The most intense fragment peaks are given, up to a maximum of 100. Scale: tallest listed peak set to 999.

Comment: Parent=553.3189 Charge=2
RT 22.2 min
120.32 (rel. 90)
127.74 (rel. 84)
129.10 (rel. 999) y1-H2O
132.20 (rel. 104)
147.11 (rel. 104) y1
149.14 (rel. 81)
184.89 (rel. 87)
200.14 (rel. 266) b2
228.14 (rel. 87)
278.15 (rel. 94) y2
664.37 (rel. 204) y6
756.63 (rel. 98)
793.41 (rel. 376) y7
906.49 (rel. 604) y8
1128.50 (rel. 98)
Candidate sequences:
1. AKIELSSVMK	99%
Modified residues: none; Theoretical neutral mass: 1104.6213 Da; Error: +1.8 ppm; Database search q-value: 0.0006; Protein: Chaperone protein DnaK (dnaK, A0A4P9CEY8); Species: Eubacterium maltosivorans; Observed mass: 1104.623 Da; Stretches of unproven order: A1-K2, L5-V8

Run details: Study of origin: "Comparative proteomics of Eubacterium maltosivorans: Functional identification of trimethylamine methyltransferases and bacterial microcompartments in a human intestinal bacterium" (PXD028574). Source organism: Eubacterium maltosivorans. Experimental condition: material: cells; medium: basal medium with 2.5 g/L peptone and 2.5 g/L yeast extract; treatment: carnitine; dose: 20 mM; time: late exponential phase. The proteins underwent trypsin digestion. The mass spectrometer used was Orbitrap Exploris 480, with HCD as the fragmentation method.